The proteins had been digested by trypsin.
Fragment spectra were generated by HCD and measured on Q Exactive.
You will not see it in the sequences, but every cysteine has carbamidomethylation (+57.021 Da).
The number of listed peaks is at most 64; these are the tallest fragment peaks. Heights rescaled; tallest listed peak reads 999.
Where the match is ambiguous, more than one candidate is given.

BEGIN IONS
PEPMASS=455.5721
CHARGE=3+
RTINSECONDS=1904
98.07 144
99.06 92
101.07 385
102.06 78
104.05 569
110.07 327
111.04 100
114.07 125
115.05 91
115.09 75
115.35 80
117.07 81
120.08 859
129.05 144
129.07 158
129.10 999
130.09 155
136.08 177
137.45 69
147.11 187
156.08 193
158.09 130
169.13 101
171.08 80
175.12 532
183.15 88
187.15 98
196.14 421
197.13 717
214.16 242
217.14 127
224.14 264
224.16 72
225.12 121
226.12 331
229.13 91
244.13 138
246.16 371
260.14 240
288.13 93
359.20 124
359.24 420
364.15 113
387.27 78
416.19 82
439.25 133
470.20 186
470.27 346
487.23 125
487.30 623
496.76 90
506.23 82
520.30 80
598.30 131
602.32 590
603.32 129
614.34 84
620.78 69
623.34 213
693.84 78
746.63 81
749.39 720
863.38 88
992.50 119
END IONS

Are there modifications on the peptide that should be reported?
No, none.

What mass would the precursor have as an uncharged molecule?
It is 1363.694 Da, since (m/z − 1.00728) × 3 gives that value.

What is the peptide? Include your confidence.
QLMDKFDQLAR [0.99]

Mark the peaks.
a1 (101.07) | imm. M (104.05) | imm. F (120.08) | y1-NH3 (158.09) | y1 (175.12) | a2 (214.16) | b2-H2O (224.14) | b2-NH3 (225.12) | y2-NH3 (229.13) | int DK (244.13) | y2 (246.16) | y3 (359.24) | y7++ (439.25) | b4-H2O (470.20) | y4-NH3 (470.27) | y4 (487.30) | y8++ (496.76) | b5-H2O (598.30) | y5 (602.32) | y6 (749.39) | y8 (992.50)

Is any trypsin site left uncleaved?
Number missed: 1, directly after K5.

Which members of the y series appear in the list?
y1, y2, y3, y4, y5, y6, y7 and y8.

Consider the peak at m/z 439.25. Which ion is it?
The ion at m/z 439.25 is y7++, corresponding to the last 7 residues (KFDQLAR), charge 2+.

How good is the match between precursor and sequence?
That is an error of +1.9 ppm, since the calculated m/z is 455.5712.